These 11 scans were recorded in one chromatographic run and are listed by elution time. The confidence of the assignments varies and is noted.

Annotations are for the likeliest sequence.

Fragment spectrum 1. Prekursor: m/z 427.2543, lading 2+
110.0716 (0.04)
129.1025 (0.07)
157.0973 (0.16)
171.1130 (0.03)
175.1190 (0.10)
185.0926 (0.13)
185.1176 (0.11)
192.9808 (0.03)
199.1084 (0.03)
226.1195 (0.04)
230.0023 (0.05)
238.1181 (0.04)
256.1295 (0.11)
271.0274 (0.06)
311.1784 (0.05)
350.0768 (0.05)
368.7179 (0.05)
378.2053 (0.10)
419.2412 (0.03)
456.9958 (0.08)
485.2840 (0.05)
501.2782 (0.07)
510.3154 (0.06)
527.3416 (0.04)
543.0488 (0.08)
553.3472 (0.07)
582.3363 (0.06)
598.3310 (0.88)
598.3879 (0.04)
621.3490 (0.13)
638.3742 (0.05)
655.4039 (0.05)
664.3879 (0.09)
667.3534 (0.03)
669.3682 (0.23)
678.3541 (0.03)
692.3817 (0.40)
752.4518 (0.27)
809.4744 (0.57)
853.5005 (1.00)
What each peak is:
175.12	y1
527.34	y4
655.40	y6
752.45	y7
199.11	b2
256.13	b3
510.32	y4-NH3
638.37	y6-NH3
238.12	b3-H2O
171.11	a2
853.50	precursor
Suggested sequence: TPGAPVRR (90%)
Intensity explained: 32% | Bonds covered: 5 of 7 | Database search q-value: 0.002 | From protein: Oxysterol-binding protein-related protein 5 (OSBPL5, Q9H0X9)

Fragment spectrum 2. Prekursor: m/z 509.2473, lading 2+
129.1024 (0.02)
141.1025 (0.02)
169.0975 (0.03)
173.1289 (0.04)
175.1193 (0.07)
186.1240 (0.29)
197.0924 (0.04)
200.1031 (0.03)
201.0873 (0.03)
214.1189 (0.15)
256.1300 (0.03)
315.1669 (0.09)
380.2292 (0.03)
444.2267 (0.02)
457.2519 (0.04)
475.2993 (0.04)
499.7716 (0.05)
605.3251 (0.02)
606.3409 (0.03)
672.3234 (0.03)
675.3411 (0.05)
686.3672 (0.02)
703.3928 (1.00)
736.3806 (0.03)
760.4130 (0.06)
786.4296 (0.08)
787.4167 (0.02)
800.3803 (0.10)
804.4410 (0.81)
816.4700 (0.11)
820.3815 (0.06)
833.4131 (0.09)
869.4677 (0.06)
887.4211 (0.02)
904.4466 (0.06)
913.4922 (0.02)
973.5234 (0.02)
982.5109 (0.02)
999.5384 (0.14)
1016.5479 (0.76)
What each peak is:
444.23	b4
672.32	b6
800.38	b7
200.10	y2-H2O
201.09	y2-NH3
380.23	b4-CH4SO
736.38	b7-CH4SO
Suggested sequence: KPAM(ox)PMQQA (85%); alternatively KPAMPM(ox)QQA (5%)
Intensity explained: 6% | Bonds covered: 3 of 8 | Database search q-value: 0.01 | From protein: Protein transport protein Sec23B (SEC23B, Q15437)
Probable second peptide in the scan: NVTPMATKR, 2+, precursor 509.28. Ions: y1 175.12, b2 214.12, b3 315.17, y4 475.30, y5 606.34, y6 703.39, y7 804.44

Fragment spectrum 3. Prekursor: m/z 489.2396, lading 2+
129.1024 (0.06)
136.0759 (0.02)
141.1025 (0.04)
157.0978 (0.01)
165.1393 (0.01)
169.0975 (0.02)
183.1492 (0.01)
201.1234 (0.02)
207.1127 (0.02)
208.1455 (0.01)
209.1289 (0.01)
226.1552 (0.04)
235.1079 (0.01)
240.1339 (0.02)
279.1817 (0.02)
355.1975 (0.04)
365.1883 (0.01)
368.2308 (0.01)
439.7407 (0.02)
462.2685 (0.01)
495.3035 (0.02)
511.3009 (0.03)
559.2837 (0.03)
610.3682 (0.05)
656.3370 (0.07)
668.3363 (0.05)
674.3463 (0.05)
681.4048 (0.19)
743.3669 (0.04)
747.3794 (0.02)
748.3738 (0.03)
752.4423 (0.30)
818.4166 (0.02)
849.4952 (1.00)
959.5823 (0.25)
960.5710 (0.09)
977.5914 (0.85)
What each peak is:
559.28	y5
656.34	y6
743.37	y7
235.11	b2
207.11	a2
136.08	imm. Y
Suggested sequence: YASPPTGER (90%)
Intensity explained: 5% | Bonds covered: 3 of 8 | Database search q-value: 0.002
Probable second peptide in the scan: KPAAVRPPAA, 2+, precursor 489.30. Ions: b2 226.16, y4 355.20, b4 368.23, y5 511.30, y6 610.37, y7 681.40, y8 752.44, y9 849.50

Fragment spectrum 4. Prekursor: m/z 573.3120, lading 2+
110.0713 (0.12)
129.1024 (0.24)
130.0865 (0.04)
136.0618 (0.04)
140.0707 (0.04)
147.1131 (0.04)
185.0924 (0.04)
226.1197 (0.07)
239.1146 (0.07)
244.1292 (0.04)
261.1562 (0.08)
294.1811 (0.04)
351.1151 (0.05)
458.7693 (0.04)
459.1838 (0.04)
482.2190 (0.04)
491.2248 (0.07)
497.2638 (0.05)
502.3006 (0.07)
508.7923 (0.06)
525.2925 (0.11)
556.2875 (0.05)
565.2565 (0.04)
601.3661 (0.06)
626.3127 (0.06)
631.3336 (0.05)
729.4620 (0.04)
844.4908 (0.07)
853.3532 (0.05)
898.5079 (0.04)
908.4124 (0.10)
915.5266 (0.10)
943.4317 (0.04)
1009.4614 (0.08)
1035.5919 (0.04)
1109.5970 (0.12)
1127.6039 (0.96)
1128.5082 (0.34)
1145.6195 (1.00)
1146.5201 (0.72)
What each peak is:
147.11	y1
261.16	y2
502.30	y4
601.37	y5
729.46	y6
844.49	y7
915.53	y8
508.79	y9^2
129.10	y1-H2O
130.09	y1-NH3
244.13	y2-NH3
898.51	y8-NH3
626.31	b6-H2O
1145.62	precursor
Suggested sequence: ETADKVLQNK (90%)
Intensity explained: 36% | Bonds covered: 8 of 9 | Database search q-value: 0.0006 | From protein: Calpain-7 (CAPN7, Q9Y6W3)

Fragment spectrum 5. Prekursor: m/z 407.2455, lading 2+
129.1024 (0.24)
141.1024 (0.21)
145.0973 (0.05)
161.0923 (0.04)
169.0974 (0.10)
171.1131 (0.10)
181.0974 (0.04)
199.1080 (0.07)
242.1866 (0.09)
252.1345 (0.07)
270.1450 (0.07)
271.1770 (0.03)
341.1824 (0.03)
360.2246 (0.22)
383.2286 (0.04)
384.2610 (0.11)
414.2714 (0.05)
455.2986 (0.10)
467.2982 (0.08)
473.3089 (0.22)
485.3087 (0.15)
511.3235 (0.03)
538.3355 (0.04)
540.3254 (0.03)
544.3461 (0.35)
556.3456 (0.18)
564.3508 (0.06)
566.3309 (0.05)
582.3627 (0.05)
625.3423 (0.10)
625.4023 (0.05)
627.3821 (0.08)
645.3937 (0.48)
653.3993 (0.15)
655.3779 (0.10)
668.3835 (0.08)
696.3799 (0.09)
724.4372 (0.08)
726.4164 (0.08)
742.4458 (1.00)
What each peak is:
161.09	y2
360.22	y4
473.31	y5
544.35	y6
645.39	y7
742.45	y8
169.10	b2
270.15	b3
341.18	b4
582.36	b6
653.40	b7
724.44	b8
627.38	y7-H2O
252.13	b3-H2O
564.35	b6-H2O
141.10	a2
625.40	a7
171.11	int PT-CO
181.10	int PT-H2O
199.11	int PT
242.19	int IK
271.18	int KAA
383.23	int PTAI
384.26	int AIKA
414.27	int TAIK
511.32	int PTAIK
Suggested sequence: APTAIKAAA (99%)
Intensity explained: 73% | Bonds covered: 8 of 8 | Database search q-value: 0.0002 | From protein: Coatomer subunit beta (COPB1, P53618)

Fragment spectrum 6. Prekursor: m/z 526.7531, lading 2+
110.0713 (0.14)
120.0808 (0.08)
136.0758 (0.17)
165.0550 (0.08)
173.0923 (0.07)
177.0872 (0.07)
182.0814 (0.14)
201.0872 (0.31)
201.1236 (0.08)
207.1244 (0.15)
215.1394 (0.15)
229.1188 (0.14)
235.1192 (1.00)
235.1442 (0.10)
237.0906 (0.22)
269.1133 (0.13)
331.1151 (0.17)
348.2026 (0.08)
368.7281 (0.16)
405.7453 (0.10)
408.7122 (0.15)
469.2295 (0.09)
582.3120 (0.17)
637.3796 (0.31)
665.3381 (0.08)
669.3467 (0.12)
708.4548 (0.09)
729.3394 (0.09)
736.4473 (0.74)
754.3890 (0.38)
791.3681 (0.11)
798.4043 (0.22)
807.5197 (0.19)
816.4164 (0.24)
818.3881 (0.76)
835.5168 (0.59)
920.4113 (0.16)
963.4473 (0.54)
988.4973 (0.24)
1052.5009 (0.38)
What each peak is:
237.09	y2
818.39	y7
235.12	b2
469.23	b4
582.31	b5
669.35	b6
816.42	b7
408.71	b7^2
963.45	b8
173.09	y2-CH4SO
754.39	y7-CH4SO
798.40	b7-H2O
207.12	a2
1052.50	precursor
201.12	int LS
348.20	int PHL
729.34	int PHLSFM(ox)
110.07	imm. H
120.08	imm. F
Suggested sequence: PHPHLSFM(ox)A (99%)
Intensity explained: 54% | Bonds covered: 6 of 8 | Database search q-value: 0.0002 | From protein: Kappa-casein (CSN3, P02668)

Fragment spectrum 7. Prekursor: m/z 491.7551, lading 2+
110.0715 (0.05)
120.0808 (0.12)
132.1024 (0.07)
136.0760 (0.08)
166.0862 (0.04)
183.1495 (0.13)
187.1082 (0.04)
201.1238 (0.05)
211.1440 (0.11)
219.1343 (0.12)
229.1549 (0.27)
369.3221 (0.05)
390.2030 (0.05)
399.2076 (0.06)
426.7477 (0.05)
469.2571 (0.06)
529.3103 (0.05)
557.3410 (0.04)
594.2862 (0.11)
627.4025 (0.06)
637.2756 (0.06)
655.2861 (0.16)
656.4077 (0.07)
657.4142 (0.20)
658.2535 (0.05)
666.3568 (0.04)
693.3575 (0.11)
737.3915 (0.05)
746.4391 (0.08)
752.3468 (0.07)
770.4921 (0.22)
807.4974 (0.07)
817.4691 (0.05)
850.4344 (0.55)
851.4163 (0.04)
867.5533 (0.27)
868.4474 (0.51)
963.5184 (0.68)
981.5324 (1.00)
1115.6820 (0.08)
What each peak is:
132.10	y1
655.29	b6
752.35	b7
851.42	b8
637.28	b6-H2O
110.07	imm. H
Suggested sequence: IHGMTDPVL (55%); alternatively MHSALDPVL (5%); alternatively another sequence or form (40%)

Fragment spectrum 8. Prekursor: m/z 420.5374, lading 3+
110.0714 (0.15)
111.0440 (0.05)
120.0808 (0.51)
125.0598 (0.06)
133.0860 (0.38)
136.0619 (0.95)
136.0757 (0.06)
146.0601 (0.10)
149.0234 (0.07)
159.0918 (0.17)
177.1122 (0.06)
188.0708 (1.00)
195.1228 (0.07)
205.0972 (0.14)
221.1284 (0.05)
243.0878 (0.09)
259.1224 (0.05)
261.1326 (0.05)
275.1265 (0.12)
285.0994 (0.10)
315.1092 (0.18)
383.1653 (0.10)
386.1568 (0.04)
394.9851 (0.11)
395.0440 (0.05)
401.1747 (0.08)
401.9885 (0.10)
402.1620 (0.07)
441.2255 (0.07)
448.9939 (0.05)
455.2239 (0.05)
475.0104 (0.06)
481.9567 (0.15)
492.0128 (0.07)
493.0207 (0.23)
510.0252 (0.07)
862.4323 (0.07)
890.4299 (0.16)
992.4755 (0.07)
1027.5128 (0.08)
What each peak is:
205.10	y1
275.13	b2
386.16	b3-H2O
890.43	b8-H2O
110.07	imm. H
120.08	imm. F
159.09	imm. W
Suggested sequence: HHEKGAFTFW (60%); alternatively another sequence or form (40%)

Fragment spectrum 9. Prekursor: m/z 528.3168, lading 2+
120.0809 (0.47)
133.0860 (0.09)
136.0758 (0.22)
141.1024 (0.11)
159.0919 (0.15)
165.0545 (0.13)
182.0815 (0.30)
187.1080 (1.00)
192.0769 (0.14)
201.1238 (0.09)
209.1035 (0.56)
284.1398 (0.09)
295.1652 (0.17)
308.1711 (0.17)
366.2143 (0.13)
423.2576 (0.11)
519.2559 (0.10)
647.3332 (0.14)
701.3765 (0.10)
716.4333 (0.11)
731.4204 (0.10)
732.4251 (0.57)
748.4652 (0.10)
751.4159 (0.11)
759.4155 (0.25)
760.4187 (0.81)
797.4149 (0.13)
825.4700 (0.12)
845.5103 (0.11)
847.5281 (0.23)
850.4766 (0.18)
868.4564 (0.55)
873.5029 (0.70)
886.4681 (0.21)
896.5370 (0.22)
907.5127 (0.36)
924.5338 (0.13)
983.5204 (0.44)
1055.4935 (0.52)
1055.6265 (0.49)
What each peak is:
748.47	y6
847.53	y7
209.10	b2
308.17	b3
924.53	b8
731.42	y6-NH3
366.21	y6-NH3^2
907.51	b8-NH3
896.54	a8
1055.63	precursor
120.08	imm. F
Suggested sequence: AHVIDKFLL (90%)
Intensity explained: 27% | Bonds covered: 3 of 8 | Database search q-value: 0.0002 | From protein: N-acylglucosamine 2-epimerase (RENBP, P51606)

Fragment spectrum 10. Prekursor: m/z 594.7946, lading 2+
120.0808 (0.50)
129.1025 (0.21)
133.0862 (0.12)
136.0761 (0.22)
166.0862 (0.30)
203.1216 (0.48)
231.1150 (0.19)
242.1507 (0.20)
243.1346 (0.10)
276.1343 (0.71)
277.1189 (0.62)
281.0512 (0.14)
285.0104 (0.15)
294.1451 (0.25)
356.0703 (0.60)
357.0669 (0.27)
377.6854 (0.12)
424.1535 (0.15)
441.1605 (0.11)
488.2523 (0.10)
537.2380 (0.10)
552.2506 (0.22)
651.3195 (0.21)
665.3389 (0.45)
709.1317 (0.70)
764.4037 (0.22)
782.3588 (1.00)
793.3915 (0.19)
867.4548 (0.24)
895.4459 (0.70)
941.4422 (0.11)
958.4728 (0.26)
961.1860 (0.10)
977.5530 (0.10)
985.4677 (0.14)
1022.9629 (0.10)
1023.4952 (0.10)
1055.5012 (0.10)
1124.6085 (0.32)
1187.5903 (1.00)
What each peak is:
166.09	y1
294.15	y2
958.47	y7
231.12	b2
488.25	b4
651.32	b5
782.36	b6
895.45	b7
1023.50	b8
276.13	y2-H2O
277.12	y2-NH3
941.44	y7-NH3
203.12	a2
242.15	int IQ
424.15	int EYM
537.24	int EYMI
552.25	int KEYM
120.08	imm. F
136.08	imm. Y
Suggested sequence: MVKEYMIQF (99%)
Intensity explained: 54% | Bonds covered: 6 of 8 | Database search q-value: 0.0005 | From protein: 3'-5' exoribonuclease HELZ2 (HELZ2, Q9BYK8)

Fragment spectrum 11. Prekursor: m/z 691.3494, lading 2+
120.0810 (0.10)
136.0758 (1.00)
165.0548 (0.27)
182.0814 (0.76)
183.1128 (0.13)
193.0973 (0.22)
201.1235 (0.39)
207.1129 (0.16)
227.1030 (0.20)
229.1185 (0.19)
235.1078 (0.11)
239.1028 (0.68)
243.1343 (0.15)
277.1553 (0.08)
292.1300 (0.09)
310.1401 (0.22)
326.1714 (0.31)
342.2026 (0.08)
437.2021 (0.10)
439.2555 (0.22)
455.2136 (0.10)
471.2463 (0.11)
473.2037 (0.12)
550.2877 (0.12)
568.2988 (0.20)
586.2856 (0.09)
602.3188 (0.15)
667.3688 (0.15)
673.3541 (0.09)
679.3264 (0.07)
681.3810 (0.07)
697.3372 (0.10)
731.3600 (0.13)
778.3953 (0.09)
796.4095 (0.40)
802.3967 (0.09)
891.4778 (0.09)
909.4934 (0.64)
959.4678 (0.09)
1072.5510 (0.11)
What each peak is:
182.08	y1
239.10	y2
310.14	y3
473.20	y4
586.29	y5
229.12	b2
342.20	b3
471.25	b4
568.30	b5
697.34	b6
796.41	b7
909.49	b8
1072.55	b9
292.13	y3-H2O
550.29	b5-H2O
679.33	b6-H2O
778.40	b7-H2O
891.48	b8-H2O
201.12	a2
207.11	int YA-CO
227.10	int EP
235.11	int YA
243.13	int IE
277.16	int LY
326.17	int PEV
439.26	int VIEP
455.21	int EPEV
602.32	int PEVLY
673.35	int PEVLYA
136.08	imm. Y
Suggested sequence: EVIEPEVLYAGY (99%)
Intensity explained: 84% | Bonds covered: 10 of 11 | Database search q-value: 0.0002 | From protein: Glucocorticoid receptor (NR3C1, P04150)

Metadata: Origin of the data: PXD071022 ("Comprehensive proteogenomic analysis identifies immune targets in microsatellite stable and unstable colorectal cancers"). The biological source of the sample is Homo sapiens. Proteolytic digestion was not part of the sample preparation. Analysis was carried out on Orbitrap Ascend.